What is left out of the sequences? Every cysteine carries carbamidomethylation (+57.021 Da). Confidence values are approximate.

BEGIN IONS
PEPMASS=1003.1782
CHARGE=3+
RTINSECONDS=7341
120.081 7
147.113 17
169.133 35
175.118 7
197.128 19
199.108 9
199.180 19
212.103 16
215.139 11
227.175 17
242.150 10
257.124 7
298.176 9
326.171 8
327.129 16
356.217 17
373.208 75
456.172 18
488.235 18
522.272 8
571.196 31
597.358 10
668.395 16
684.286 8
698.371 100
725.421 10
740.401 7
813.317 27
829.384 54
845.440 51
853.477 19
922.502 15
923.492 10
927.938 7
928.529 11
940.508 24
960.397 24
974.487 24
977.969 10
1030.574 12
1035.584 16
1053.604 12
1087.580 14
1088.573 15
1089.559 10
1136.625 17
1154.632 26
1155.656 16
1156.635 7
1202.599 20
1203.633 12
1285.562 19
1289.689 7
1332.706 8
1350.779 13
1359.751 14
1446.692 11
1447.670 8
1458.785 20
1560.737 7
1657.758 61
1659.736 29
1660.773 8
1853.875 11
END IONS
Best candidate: LLELQAGQSITPVPNDEDLEFPIDPEK
Conf.: very strong, 99%
Could also be: none
Modifications: none
Chemical formula: C134H211N31O47
Theoretical neutral mass: 3006.5074 Da
Precursor error: +1.8 ppm
Intensity explained: 75%
Bond coverage: 18 of 26
Neutral mass: 3006.513 Da
Fragment ions: y1 147.113, y3 373.208, y4 488.235, y6 698.371, y7 845.440, y8 974.487, y9 1087.580, y10 1202.599, y14 1657.758, y14++ 829.384, y16 1853.875, y17++ 977.969, b2 227.175, b3 356.217, b5 597.358, b6 668.395, b7 725.421, b8 853.477, b9 940.508, b10 1053.604, b11 1154.632, b13 1350.779, b9-H2O 922.502, b9-NH3 923.492, b10-H2O 1035.584, b11-H2O 1136.625, a2 199.180, int(PV-CO) 169.133, int(PV) 197.128, int(TP) 199.108, int(PN) 212.103, int(IT) 215.139, int(LQ) 242.150, int(QAG) 257.124, int(TPV) 298.176, int(PID) 326.171, int(PND) 327.129, int(PNDE) 456.172, int(PNDED) 571.196, int(PNDEDL) 684.286, imm. F 120.081

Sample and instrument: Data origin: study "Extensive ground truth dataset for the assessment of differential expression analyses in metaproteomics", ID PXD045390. Proteolysis: trypsin. Setup: Orbitrap Exploris 480, HCD.